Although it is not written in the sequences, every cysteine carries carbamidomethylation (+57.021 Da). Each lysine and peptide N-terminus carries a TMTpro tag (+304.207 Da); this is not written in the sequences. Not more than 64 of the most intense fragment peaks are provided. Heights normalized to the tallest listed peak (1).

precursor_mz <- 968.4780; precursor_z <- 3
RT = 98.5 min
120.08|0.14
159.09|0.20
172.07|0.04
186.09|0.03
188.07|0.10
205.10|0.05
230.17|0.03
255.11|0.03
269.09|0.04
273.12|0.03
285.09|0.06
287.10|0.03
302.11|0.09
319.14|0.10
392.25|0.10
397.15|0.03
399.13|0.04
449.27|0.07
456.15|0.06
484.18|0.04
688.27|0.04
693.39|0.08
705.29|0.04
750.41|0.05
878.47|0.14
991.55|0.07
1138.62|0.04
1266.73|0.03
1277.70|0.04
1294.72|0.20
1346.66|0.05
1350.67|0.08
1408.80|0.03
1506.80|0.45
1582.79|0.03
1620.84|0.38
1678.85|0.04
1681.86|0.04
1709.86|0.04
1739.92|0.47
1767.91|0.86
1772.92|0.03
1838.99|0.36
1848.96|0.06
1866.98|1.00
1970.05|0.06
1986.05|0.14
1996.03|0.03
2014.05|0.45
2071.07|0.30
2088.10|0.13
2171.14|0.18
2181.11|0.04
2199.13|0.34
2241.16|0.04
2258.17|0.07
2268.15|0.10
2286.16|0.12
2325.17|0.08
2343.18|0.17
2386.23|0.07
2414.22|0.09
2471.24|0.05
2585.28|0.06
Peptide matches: {"SGPFGQIFRPDNFVFGQSGAGNNW": "99%"}
Modified residues: only the fixed ones | Molecular formula: C127[13C]7H188N34[15N]2O37 | Calculated monoisotopic mass: 2902.4112 Da | Precursor mass error: +0.3 ppm | Bonds covered: 21 of 23 | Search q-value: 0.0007 | Peptide ends: one end was not made by the enzyme | Residues the ladder does not order: P3-F4, P10-D11
Marked peaks: 205.10 y1 +W; 319.14 y2 +N; 705.29 y7; 392.25 b1 +S; 449.27 b2 +G; 693.39 b4 +PF; 750.41 b5 +G; 878.47 b6 +Q; 991.55 b7 +I; 1138.62 b8 +F; 1294.72 b9 +R; 1506.80 b11 +PD; 1620.84 b12 +N; 1767.91 b13 +F; 1866.98 b14 +V; 2014.05 b15 +F; 2071.07 b16 +G; 2199.13 b17 +Q; 2286.16 b18 +S; 2343.18 b19 +G; 2414.22 b20 +A; 2471.24 b21 +G; 2585.28 b22 +N; 302.11 y2-NH3; 688.27 y7-NH3; 1277.70 b9-NH3; 1848.96 b14-H2O; 1996.03 b15-H2O; 2181.11 b17-H2O; 2268.15 b18-H2O; 2325.17 b19-H2O; 1266.73 a9; 1739.92 a13; 1838.99 a14; 1986.05 a15; 2171.14 a17; 2258.17 a18; 2386.23 a20; 172.07 int(GN); 186.09 int(GQ); 255.11 int(GQS-H2O); 273.12 int(GQS); 120.08 immonium F; 159.09 immonium W

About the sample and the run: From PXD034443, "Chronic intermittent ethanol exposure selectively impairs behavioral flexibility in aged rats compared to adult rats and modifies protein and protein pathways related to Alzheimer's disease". Derived from Rattus norvegicus. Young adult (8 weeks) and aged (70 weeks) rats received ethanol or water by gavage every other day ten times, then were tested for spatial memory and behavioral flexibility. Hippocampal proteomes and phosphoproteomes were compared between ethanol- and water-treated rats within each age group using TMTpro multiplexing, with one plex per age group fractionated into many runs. The sample: material: hippocampus; time: aged (70 weeks old at start); tmt mix: ethanol gavage and water gavage rats; fraction: 19. Proteolysis: trypsin. Instrument used: Q Exactive HF.